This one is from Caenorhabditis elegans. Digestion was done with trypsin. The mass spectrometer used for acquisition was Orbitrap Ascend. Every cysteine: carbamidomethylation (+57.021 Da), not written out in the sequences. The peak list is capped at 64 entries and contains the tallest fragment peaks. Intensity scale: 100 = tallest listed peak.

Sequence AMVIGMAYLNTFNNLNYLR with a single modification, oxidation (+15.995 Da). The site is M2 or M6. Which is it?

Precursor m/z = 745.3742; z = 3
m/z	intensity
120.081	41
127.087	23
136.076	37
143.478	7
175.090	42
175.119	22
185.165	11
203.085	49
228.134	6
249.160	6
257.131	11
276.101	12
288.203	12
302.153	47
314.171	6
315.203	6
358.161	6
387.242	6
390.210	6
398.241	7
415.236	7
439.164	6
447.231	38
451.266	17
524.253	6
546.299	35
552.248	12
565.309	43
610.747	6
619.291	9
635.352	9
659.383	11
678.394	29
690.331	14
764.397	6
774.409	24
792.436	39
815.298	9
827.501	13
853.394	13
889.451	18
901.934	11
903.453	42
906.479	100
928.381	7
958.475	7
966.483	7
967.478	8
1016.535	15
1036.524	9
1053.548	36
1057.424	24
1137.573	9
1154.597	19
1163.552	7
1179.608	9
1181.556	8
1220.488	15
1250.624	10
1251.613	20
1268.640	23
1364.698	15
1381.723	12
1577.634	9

Position of the modification: M6. Written out: AMVIGM(ox)AYLNTFNNLNYLR. M6 fits b2 at 203.085, b3 at 302.153 and b4 at 415.236; the alternative, M2, fails to.

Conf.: confident, 99%
Fragment ions: 120.081: imm(F); 136.076: imm(Y); 175.090: a2; 175.119: y1; 203.085: b2; 228.134: internal LN; 276.101: internal GM(ox)A; 288.203: y2; 302.153: b3; 387.242: a4; 415.236: b4; 439.164: internal GM(ox)AY; 451.266: y3; 565.309: y4; 619.291: b6; 678.394: y5; 690.331: b7; 792.436: y6; 853.394: b8; 889.451: y7-17; 901.934: y15-17^2; 906.479: y7; 958.475: y16-17^2; 966.483: b9; 967.478: b9 isotope; 1036.524: y8-17; 1053.548: y8; 1137.573: y9-17; 1154.597: y9; 1163.552: b11-18; 1250.624: y10-18; 1251.613: y10-17; 1268.640: y10; 1364.698: y11-17; 1381.723: y11